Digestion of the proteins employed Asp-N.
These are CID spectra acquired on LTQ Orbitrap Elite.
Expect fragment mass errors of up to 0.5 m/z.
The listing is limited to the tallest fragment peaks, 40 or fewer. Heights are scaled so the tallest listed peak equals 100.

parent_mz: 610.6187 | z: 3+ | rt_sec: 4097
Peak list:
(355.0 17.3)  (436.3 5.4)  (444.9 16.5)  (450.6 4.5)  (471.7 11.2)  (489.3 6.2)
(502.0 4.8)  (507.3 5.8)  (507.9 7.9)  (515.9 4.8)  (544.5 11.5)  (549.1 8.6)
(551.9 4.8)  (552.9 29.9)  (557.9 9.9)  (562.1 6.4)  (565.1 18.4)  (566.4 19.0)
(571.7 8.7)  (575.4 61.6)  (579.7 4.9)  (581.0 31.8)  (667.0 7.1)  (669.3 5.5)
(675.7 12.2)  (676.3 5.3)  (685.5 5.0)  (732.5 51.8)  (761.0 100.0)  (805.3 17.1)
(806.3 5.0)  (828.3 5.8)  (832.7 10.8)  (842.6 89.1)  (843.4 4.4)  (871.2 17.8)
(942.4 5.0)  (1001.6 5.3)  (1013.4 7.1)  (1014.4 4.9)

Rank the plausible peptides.
DAREVHHMC[Carbamidomethyl]TLLGYGA - confident

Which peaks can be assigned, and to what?
355.0 is b(6)^2+ | 675.7 is b(11)^2+ | 732.5 is b(12)^2+ +L | 761.0 is b(13)^2+ +G | 842.6 is b(14)^2+ +Y | 871.2 is b(15)^2+ +G | 581.0 is b(15)^3+ | 575.4 is y(6)-18 | 552.9 is y(10)-18^2+ | 828.3 is b(7)-17